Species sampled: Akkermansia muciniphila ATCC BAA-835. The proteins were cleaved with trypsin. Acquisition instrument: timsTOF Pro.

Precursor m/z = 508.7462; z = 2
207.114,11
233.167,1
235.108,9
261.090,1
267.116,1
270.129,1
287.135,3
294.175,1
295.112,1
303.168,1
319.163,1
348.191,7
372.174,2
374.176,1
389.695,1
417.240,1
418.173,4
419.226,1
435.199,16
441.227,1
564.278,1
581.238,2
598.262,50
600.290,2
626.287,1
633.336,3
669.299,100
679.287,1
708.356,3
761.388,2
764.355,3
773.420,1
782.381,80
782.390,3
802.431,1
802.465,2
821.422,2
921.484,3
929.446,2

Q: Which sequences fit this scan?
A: SFLAYMER (secure)

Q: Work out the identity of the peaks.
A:
| m/z | ion |
|---|---|
| 207.114 | a2 |
| 235.108 | b2 |
| 261.090 | ME internal |
| 267.116 | YM-CO internal |
| 287.135 | y2-NH3 |
| 295.112 | YM internal |
| 348.191 | b3 |
| 418.173 | y3-NH3 |
| 419.226 | b4 |
| 435.199 | y3 |
| 564.278 | b5-H2O |
| 581.238 | y4-NH3 |
| 598.262 | y4 |
| 669.299 | y5 |
| 782.390 | y6 |
| 929.446 | y7 |

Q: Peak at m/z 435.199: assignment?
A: The identity of the m/z 435.199 peak is y3: the last 3 residues (MER), charge 1+.